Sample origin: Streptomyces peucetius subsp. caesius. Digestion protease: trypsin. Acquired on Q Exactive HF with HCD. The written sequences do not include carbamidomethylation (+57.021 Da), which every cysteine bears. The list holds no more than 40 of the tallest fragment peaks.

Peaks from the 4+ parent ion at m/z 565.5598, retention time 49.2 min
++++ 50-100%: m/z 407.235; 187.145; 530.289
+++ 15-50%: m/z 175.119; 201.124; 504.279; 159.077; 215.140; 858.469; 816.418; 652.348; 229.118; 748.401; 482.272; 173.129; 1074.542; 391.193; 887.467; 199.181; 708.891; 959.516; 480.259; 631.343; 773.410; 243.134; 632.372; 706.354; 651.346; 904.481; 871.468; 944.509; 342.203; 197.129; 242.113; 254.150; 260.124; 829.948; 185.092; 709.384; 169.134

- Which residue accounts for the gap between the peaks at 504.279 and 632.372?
  The interval measures 128.093 and matches lysine (K), residue mass 128.095.

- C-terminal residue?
  Residue: arginine (R).

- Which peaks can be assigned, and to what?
  y1: 175.119
y3: 391.193
y4: 504.279
y5: 632.372
y7: 858.469
y8: 959.516
y8 2+: 480.259
y9: 1074.542
y11 2+: 652.348
y12 2+: 708.891
y13 2+: 773.410
y14 2+: 829.948
y15 2+: 887.467
b2: 159.077
b3: 260.124
b3-H2O: 242.113
internal LLD: 342.203

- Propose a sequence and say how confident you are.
  - TGTLLDLELTKDTPEKLSER, very strong, 99%

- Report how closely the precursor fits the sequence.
  Using the theoretical m/z of 565.5574, one obtains an error of +4.2 ppm.

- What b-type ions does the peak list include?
  b2 and b3.

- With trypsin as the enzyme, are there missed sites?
  Missed after K11 and K16; count 2.